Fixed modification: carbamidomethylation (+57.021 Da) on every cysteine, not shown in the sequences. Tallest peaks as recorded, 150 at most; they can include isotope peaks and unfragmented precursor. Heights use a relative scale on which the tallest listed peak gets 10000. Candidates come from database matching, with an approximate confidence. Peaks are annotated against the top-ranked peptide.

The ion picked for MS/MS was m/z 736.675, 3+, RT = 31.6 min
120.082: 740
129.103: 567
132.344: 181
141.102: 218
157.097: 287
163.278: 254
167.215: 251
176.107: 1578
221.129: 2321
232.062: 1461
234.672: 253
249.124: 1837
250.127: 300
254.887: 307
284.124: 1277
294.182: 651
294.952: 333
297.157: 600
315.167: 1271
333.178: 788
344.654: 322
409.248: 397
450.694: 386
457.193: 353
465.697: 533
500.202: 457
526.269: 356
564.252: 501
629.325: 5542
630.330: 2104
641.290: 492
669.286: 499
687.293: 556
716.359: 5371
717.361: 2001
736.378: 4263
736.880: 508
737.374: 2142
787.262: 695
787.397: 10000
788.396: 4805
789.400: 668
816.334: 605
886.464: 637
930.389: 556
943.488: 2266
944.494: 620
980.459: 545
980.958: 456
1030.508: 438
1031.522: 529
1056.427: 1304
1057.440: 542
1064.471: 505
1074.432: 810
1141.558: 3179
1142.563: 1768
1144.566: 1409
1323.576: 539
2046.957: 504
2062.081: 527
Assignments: 333.178: y3+ | 629.325: y6+ | 315.167: y6++ | 716.359: y7+ | 787.397: y8+ | 886.464: y9+ | 943.488: y10+ | 1030.508: y11+ | 1144.566: y13+ | 980.459: y22++ | 249.124: b2+ | 129.103: y1-H2O+ | 221.129: a2+ | 157.097: int GV | 284.124: int PAD | 297.157: int PAQ | 120.082: imm. F | 250.127: b2+ isotope | 630.330: y6+ isotope | 717.361: y7+ isotope | 788.396: y8+ isotope | 789.400: y8+ 2nd isotope | 944.494: y10+ isotope | 980.958: y22++ isotope
Potential peptides:
- FTPADSSGTAEGGSGVASPAQADK - 0.90
PTMs: none; Explained intensity: 62%; From protein: Methionine-R-sulfoxide reductase B3 (MSRB3, Q8IXL7); Location: 166-189

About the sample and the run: Derived from Homo sapiens. MS/MS fragmentation: HCD.